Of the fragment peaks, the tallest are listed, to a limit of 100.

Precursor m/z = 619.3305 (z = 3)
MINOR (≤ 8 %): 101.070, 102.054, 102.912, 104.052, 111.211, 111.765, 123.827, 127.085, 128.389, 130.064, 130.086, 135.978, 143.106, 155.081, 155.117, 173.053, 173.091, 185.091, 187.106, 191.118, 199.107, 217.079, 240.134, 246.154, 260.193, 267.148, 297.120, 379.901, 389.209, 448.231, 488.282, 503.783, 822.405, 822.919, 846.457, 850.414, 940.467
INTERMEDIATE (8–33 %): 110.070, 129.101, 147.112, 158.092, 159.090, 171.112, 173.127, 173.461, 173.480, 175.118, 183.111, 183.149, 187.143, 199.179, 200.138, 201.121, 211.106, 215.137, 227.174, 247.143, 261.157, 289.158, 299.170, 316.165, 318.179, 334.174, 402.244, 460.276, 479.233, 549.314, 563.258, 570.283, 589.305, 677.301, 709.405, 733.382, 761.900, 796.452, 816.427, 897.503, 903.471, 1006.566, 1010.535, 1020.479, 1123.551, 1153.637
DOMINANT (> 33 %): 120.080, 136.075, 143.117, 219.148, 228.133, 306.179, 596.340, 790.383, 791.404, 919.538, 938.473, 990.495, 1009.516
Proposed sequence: (+57.02)-LYGPTNFSPIINHVAR
Posterior probability: 85%
Elemental formula: C85H130N24O23; Calculated monoisotopic mass: 1854.9741 Da; Cleavages seen: 9 of 15; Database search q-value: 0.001; Observed mass: 1854.970 Da
Marked peaks: 110.070 -> H immonium; 120.080 -> F immonium; 136.075 -> Y immonium; 143.117 -> a1+; 158.092 -> y1-NH3+; 171.112 -> b1+; 175.118 -> y1+; 246.154 -> y2+; 306.179 -> a2+; 316.165 -> b2-H2O+; 334.174 -> b2+; 460.276 -> y8++; 503.783 -> y9++; 709.405 -> y6+; 733.382 -> y13++; 761.900 -> y14++; 822.405 -> a7+; 850.414 -> b7+; 919.538 -> y8+; 1006.566 -> y9+; 1153.637 -> y10+

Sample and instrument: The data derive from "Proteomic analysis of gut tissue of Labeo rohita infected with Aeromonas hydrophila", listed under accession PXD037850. The sample originates from Labeo rohita. SDS lysis, FASP trypsin digestion, C18 tip cleanup; 1 ug peptides on Easy-nLC 1200 with Orbitrap Fusion, 120 min gradient, DDA, label-free quantification. Recorded for this sample: material: intestine tissue; treatment: vehicle (PBS injection); time: 48 hours post infection. The sample was digested using trypsin. Spectra were recorded on Orbitrap Fusion using HCD fragmentation.